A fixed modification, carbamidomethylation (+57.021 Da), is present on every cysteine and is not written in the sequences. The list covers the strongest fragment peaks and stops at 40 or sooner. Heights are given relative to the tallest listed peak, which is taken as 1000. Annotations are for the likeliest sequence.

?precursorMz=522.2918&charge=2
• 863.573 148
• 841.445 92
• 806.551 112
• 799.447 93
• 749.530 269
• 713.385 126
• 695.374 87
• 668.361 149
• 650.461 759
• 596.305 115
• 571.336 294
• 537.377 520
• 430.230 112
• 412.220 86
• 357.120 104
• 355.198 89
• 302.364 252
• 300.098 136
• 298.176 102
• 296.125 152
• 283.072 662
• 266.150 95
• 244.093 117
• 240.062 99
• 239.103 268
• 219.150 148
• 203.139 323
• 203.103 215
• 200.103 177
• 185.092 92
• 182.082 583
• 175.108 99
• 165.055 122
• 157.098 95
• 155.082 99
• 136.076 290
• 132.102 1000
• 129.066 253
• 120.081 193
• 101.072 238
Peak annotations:
| m/z | ion |
|---|---|
| 132.102 | y_1 |
| 203.139 | y_2 |
| 203.103 | b_2 |
| 430.230 | b_4 |
| 713.385 | b_7 |
| 841.445 | b_9 |
| 185.092 | b_2-H2O |
| 298.176 | b_3-H2O |
| 412.220 | b_4-H2O |
| 596.305 | b_6-H2O |
| 695.374 | b_7-H2O |
| 175.108 | a_2 |
| 200.103 | AGA internal |
| 355.198 | PSVA internal |
Candidates, best first:
- TTINPSVAGAL (prob. 0.99)
PTMs: none; Chemical formula: C45H78N12O16; Mass error: +3.0 ppm; Explained intensity: 30%; Backbone bonds with an ion: 5 of 10; Cleavage: one end was not made by the enzyme

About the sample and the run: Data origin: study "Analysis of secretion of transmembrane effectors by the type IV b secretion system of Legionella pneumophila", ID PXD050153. The sample comes from Legionella pneumophila. Protease for the digest: trypsin. Instrument and fragmentation method: Q Exactive, HCD.